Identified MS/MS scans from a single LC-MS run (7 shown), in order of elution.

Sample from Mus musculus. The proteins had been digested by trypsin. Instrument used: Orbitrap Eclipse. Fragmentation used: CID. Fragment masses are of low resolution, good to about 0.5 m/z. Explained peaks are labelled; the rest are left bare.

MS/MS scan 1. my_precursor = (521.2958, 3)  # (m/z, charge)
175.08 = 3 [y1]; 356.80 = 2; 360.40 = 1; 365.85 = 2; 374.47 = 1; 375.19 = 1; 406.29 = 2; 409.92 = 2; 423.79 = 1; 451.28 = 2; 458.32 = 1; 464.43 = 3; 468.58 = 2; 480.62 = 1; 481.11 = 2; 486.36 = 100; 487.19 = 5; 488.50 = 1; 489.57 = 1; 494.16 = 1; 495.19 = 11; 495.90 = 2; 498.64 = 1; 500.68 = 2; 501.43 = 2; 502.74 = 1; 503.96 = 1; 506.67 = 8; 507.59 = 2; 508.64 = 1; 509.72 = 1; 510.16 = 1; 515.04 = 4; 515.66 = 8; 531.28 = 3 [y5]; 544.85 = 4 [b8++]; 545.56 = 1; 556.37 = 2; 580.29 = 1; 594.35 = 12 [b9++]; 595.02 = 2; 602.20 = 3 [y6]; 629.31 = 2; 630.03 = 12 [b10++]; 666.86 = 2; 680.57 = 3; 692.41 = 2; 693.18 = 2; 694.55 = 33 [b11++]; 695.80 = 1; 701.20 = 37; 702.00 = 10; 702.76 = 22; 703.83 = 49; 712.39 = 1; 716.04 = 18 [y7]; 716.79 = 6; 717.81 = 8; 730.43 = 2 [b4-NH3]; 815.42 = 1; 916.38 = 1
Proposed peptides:
1. [TMTpro]-RGQTVNAGVAER (very high, 99%)

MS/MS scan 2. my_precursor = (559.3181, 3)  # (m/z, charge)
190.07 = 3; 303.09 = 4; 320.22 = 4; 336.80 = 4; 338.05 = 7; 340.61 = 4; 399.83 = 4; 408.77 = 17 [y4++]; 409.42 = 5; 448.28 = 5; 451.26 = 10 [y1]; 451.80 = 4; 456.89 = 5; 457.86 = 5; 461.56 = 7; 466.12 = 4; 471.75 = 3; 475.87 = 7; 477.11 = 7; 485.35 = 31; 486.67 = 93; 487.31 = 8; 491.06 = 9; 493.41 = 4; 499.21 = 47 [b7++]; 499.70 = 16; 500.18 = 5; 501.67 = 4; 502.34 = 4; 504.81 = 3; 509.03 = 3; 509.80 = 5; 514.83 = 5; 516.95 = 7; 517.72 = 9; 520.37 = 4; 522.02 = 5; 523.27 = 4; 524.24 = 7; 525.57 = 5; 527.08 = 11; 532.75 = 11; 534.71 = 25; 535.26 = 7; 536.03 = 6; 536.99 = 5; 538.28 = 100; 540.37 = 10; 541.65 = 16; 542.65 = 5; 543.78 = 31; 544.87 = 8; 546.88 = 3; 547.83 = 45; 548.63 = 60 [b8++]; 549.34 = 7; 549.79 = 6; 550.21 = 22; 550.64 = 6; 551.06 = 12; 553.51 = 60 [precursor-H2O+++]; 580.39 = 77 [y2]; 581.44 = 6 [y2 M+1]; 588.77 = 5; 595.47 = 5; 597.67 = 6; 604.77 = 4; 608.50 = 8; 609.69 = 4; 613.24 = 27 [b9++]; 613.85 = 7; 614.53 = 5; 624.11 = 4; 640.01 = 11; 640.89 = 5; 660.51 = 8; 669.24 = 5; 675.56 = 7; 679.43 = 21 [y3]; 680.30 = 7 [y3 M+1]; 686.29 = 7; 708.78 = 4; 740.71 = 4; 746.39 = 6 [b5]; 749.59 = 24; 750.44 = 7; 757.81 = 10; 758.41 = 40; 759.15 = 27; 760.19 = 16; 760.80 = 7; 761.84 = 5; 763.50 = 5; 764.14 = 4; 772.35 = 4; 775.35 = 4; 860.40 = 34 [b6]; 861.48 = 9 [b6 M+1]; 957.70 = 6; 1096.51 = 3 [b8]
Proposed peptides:
1. [TMTpro]-QNGAANHVEK[TMTpro] (very high, 99%)

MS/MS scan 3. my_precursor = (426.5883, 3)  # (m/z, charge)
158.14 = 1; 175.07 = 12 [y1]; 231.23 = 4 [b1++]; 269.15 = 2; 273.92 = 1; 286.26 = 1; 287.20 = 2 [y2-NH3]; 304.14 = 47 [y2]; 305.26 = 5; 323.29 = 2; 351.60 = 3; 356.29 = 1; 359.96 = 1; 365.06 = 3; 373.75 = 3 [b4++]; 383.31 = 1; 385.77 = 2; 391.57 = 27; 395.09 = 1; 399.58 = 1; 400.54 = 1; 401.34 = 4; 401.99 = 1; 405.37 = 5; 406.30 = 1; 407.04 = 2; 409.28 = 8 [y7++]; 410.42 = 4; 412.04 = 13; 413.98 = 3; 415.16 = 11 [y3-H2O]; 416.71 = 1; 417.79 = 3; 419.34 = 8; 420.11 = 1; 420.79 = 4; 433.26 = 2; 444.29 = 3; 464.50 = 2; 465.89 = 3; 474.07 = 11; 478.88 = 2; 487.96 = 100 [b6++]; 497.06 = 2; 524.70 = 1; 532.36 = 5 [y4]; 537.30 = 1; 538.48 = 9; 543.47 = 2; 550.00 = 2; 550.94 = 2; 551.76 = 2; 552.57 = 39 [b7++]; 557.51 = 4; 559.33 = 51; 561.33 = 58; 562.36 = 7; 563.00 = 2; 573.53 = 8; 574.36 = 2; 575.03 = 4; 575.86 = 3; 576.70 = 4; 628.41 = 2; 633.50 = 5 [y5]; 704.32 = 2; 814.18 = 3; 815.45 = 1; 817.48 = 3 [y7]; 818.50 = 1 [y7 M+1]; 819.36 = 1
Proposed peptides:
1. [TMTpro]-RLATVEER (very high, 99%)

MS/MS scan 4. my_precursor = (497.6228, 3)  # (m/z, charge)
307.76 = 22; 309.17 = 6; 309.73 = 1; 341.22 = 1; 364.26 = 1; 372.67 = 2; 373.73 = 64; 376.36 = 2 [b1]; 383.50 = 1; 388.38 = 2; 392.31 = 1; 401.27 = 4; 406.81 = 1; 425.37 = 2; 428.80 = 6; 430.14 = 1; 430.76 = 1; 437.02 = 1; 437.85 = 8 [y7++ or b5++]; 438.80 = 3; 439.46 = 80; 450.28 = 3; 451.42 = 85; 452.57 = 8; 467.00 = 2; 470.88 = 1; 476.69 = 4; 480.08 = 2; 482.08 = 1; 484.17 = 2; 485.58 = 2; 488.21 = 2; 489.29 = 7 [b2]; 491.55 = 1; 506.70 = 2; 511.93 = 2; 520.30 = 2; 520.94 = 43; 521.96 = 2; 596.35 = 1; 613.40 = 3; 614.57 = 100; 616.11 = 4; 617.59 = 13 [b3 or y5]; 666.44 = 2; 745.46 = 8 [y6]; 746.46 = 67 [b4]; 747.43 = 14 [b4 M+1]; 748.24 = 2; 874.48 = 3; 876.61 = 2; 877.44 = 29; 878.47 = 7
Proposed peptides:
1. [TMTpro]-ALQEQLSEIR (high, 85%)

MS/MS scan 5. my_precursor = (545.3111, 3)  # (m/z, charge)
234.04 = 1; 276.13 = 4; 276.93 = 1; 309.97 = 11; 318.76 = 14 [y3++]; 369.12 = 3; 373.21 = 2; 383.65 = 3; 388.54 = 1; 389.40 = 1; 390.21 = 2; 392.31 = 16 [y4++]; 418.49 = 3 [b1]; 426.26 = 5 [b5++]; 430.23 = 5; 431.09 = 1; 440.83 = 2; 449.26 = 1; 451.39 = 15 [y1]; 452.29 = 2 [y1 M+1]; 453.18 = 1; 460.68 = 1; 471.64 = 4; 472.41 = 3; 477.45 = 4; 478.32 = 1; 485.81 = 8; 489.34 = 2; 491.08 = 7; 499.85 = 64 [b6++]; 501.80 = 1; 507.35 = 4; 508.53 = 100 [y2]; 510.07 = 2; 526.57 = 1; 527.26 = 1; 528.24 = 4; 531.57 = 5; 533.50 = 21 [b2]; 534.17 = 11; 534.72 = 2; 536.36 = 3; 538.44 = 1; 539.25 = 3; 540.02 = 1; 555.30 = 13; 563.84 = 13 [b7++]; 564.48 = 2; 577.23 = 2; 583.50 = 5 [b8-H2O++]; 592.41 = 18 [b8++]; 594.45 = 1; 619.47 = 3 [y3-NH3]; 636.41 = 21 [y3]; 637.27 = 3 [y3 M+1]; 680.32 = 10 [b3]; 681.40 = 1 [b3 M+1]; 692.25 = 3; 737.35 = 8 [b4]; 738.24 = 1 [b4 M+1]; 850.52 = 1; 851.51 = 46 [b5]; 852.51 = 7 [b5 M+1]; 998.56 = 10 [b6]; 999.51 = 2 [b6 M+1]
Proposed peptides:
1. [TMTpro]-LDFGNFQGK[TMTpro] (very high, 99%)

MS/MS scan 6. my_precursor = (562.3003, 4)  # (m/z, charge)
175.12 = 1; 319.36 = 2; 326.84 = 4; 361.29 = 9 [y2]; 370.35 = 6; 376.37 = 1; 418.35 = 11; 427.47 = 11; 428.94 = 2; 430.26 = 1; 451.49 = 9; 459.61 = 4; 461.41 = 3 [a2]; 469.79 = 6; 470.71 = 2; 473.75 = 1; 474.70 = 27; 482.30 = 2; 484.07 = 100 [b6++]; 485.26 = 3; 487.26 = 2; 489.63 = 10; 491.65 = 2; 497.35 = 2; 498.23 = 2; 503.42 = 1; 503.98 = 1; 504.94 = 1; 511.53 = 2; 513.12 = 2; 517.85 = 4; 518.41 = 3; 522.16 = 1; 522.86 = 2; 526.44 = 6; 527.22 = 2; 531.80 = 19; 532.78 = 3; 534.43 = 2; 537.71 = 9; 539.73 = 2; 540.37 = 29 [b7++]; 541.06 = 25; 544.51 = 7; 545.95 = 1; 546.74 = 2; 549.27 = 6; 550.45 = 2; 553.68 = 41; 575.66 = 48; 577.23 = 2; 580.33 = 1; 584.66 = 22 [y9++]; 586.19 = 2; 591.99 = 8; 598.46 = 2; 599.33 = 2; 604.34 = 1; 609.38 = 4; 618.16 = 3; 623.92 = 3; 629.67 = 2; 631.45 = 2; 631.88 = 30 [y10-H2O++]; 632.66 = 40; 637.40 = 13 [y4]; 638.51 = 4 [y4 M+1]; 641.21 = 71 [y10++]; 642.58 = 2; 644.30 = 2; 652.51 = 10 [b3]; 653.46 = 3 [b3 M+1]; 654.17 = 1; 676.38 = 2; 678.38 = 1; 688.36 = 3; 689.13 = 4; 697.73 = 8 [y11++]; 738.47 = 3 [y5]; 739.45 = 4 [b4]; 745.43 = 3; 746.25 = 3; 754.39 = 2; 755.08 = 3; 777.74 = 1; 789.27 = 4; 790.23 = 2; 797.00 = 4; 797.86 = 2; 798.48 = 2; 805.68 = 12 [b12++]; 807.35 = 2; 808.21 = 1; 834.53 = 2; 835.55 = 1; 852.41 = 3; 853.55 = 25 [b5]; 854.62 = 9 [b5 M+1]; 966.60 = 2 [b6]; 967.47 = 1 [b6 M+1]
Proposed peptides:
1. [TMTpro]-ALYSNILGEENTYLWR (very high, 99%)

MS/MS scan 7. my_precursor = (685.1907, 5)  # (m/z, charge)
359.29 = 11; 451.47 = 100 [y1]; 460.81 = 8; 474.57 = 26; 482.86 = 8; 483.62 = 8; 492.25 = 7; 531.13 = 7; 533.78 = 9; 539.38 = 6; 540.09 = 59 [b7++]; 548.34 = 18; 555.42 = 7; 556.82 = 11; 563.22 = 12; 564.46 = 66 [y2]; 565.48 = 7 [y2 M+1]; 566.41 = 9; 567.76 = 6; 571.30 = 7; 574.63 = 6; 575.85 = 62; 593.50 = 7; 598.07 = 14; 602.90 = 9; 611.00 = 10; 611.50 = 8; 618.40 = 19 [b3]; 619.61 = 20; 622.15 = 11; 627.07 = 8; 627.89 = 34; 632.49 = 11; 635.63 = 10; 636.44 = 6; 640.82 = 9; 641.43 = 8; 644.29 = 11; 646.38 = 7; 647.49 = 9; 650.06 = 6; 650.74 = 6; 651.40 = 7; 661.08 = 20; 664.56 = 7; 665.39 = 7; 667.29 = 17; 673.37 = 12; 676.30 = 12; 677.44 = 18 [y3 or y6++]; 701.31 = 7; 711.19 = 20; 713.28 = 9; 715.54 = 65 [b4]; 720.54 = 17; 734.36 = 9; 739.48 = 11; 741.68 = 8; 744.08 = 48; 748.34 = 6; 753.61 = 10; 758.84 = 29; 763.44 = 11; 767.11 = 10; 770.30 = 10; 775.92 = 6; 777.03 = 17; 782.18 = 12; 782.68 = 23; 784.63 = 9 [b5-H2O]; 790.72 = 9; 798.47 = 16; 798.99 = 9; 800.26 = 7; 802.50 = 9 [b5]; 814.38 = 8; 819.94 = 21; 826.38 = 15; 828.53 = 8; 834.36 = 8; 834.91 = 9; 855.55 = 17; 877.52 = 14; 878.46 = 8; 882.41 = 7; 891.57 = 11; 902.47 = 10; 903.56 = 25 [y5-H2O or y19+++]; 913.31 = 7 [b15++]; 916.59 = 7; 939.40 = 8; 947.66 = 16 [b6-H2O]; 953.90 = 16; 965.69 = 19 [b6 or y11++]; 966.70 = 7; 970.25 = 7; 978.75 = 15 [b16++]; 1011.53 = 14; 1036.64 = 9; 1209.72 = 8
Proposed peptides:
1. [TMTpro]-VTLPSYLANGGDGFQMIK[TMTpro]DELLK[TMTpro] (very high, 99%)